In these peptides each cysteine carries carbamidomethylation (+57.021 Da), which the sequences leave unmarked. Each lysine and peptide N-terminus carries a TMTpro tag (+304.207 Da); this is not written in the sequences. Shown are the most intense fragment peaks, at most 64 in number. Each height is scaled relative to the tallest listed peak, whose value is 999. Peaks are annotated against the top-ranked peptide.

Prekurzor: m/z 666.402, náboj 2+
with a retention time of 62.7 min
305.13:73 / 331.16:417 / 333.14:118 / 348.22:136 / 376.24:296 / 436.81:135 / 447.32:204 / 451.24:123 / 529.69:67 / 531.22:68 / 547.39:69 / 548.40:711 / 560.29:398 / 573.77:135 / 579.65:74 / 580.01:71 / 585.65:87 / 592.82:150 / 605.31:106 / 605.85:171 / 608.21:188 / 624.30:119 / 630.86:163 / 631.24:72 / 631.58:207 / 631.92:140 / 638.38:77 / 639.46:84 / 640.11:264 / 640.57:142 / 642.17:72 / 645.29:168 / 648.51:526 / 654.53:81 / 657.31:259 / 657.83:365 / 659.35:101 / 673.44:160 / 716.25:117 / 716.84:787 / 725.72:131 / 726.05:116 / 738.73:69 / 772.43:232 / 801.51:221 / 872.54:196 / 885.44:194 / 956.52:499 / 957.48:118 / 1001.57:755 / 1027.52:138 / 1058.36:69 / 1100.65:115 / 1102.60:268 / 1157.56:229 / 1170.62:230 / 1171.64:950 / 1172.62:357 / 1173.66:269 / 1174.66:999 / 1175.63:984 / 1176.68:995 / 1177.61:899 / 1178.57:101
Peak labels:
331.16	y_3 +GVR
531.22	y_5 +AE
659.35	y_6 +Q
772.43	y_7 +L
885.44	y_8 +I
956.52	y_9 +A
376.24	b_1 +A
447.32	b_2 +A
560.29	b_3 +I
673.44	b_4 +L
801.51	b_5 +Q
872.54	b_6 +A
1001.57	b_7 +E
1157.56	b_9 +GV
642.17	y_6-NH3
348.22	a_1
657.83	prec-H2O++
957.48	y_9 iso1
Potential peptides:
* AAILQAEGVR (secure)
Monoisotopic mass: 1330.7893 Da
Explained intensity: 28%
Bonds covered: 8 of 9
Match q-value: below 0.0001
Protein match: Stomatin/prohibitin-family membrane protease subunit YbbK (KY5_1699c, A0A291Q5F4)
Residues: 187-196
Protein's organism: Streptomyces formicae
Residues whose order the peaks leave open: G8-V9

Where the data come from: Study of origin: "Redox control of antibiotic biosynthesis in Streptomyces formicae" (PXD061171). Organism(s): Streptomyces formicae. Conditions of this sample: material: whole-cell biomass; medium: SFM agar; time: 5 days growth. Proteins were cut into peptides with trypsin. Fragmentation was carried out by CID, with Orbitrap Eclipse as the instrument. Low-resolution MS/MS; allow 0.5 m/z on fragment masses.